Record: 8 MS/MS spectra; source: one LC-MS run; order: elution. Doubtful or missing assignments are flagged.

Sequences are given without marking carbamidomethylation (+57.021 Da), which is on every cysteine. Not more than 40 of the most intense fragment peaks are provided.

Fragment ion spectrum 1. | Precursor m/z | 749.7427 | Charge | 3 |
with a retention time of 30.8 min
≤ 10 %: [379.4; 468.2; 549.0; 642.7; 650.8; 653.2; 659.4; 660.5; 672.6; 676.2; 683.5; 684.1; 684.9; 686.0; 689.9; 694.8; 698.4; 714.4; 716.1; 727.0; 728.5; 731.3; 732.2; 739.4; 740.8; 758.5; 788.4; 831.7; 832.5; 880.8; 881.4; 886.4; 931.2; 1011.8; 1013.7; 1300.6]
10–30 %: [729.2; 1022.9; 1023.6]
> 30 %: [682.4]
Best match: TTPSVVSFKN[+0.9840]GEIQVGEVAKR - fairly high, 90%
Intensity explained: 58%
Backbone bonds with an ion: 6 of 20
Taxon: Trichococcus patagoniensis
Peak assignments: b5-H2O 468.2, y19 3+ 682.4, y7 758.5, y16 2+ 881.4, y8 886.4, y17 2+ 931.2, y19 2+ 1022.9, y12 1300.6

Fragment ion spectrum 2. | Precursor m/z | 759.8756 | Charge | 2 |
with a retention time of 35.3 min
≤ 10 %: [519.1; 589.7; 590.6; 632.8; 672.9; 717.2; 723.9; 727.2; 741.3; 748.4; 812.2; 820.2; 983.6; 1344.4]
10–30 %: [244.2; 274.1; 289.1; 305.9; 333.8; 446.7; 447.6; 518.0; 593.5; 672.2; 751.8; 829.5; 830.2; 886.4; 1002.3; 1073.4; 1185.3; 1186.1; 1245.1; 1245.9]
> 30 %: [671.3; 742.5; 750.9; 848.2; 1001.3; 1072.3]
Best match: WFLAN[+0.9840]GSAPGQDVR - high, 99%
Intensity explained: 70%
Backbone bonds with an ion: 9 of 13
Taxon: Trichococcus patagoniensis
Peak assignments: y2 274.1, a2 305.9, b2 333.8, b4 518.0, b4 13C 519.1, y12 2+ 593.5, y6 671.3, y7 742.5, prec-H2O 2+ 750.9, y8-NH3 812.2, a8 820.2, y8 829.5, b8-H2O 830.2, b8 848.2, y9 886.4, y10 1001.3, y11 1072.3, y11 13C 1073.4, y12 1185.3, y12 13C 1186.1, b13 1344.4

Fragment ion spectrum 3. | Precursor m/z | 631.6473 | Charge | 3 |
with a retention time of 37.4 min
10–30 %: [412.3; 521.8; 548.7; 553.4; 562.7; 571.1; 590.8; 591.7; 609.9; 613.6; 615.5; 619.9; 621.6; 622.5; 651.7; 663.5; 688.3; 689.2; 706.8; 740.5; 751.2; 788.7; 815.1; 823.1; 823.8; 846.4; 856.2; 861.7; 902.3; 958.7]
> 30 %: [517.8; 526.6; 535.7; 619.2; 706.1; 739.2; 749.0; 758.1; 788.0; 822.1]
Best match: LHIGNAYSTIACDVMAR as its M+1 isotope - high, 99%
Intensity explained: 9%
Backbone bonds with an ion: 1 of 16
Taxon: Trichococcus patagoniensis
Peak assignments: b10 2+ or b5 535.7, y10 2+ or b11-H2O 2+ 562.7, b12 2+ 651.7, b15-H2O 2+ 815.1

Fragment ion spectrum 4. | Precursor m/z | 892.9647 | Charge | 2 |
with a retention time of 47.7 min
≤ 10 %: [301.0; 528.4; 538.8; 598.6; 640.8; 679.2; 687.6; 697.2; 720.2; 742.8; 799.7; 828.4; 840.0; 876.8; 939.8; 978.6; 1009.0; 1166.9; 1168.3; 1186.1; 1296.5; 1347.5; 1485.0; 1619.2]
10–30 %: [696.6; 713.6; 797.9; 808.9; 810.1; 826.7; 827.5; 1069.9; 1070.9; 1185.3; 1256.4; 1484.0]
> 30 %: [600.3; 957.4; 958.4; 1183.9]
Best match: NWNLADLPM[+15.9949]LPENLK as its M+1 isotope - high, 99%
Intensity explained: 61%
Backbone bonds with an ion: 6 of 14
Taxon: Trichococcus patagoniensis
Peak assignments: b2 301.0, b4 528.4, y5 600.3, y6-NH3 or b6-H2O 696.6, b6-NH3 697.2, y6 713.6, y13 2+ 742.8, y14-H2O 2+ 826.7, b7 827.5, b7 13C 828.4, y8 957.4, y8 13C 958.4, y9 1070.9, y11 1256.4, y13 1484.0, y13 13C 1485.0

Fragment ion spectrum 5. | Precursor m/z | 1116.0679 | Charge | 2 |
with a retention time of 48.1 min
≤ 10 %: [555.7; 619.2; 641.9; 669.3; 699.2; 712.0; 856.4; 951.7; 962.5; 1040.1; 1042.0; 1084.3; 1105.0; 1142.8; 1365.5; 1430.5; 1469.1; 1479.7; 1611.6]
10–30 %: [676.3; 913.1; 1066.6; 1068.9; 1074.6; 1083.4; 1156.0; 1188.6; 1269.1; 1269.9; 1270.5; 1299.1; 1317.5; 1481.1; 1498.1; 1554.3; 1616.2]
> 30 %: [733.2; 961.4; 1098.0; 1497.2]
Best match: NDVTLADAIENIDIGGPSM[+15.9949]LR as its M+1 isotope - fairly high, 90%
Intensity explained: 35%
Backbone bonds with an ion: 9 of 20
Taxon: Trichococcus patagoniensis
Peak assignments: y5 619.2, y6 676.3, b7-NH3 712.0, y7 733.2, b9 913.1, y18 2+ 951.7, y9 961.4, y9 13C 962.5, y10 1074.6, y11 1188.6, y12 1317.5, y13 1430.5, b14-H2O 1479.7, b16 1611.6

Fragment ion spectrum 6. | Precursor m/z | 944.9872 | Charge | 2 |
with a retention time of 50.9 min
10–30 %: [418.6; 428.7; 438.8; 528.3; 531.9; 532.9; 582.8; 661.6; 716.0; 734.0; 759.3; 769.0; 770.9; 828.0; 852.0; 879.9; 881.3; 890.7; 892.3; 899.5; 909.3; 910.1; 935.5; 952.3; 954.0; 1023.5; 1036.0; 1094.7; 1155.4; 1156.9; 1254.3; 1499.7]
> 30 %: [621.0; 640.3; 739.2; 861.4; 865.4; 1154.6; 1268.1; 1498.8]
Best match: EFAMAAIMNGIVLHGGTR as its M+1 isotope - high, 99%
Intensity explained: 45%
Backbone bonds with an ion: 9 of 17
Taxon: Trichococcus patagoniensis
Peak assignments: b6 621.0, y6 640.3, y7 739.2, y15 2+ 770.9, b8 865.4, y17 2+ 879.9, y9 909.3, prec-H2O 2+ 935.5, y10 1023.5, y11 1154.6, y11 13C 1155.4, b14 1498.8, b14 13C 1499.7

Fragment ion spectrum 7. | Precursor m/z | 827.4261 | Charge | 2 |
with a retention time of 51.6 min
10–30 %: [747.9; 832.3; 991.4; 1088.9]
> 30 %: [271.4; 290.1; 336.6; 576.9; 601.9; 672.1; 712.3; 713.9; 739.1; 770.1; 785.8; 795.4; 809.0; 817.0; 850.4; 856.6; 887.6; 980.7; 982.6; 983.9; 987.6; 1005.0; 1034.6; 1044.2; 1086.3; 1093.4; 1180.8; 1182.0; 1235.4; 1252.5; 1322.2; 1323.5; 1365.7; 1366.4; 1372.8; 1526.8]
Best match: GTATYDGMALAEAILR as its M+1 isotope - high, 99%
Intensity explained: 26%
Backbone bonds with an ion: 8 of 15
Taxon: Trichococcus patagoniensis
Peak assignments: y6 672.1, y13 2+ 712.3, y14 2+ 747.9, y8 856.6, y9 987.6, y10 1044.2, b13 1252.5, b14 1365.7

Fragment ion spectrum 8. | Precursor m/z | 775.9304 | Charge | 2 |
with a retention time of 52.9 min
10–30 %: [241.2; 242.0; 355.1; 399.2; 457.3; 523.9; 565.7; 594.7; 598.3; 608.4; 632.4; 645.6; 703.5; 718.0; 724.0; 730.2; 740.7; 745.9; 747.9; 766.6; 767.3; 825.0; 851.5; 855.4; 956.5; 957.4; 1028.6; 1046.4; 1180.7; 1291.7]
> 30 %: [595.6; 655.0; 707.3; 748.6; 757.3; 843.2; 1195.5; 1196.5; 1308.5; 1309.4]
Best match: IQLPAALSFFEGTR as its M+1 isotope - low, 50%
Peak assignments: b2 242.0, b3 355.1, y11 2+ 598.3, y12 2+ 655.0, b7 707.3, prec-H2O 2+ 766.6, prec-NH3 2+ 767.3, y7 843.2, y8 956.5, y11 1195.5, y11 13C 1196.5, y12 1308.5

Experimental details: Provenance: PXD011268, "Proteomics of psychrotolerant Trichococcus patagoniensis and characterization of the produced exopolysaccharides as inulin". Source organism: Trichococcus patagoniensis. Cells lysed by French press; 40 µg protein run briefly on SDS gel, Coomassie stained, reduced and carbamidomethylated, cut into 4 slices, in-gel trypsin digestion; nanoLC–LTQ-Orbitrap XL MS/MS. Recorded for this sample: strain: DSM 18806T; material: cells; treatment: growth at 30 °C; extract: French press lysate, in-gel tryptic digest; fraction: gel slice a. Proteins were proteolysed with trypsin. Fragmentation = CID. The fragment scans are low resolution (about ±0.5 m/z).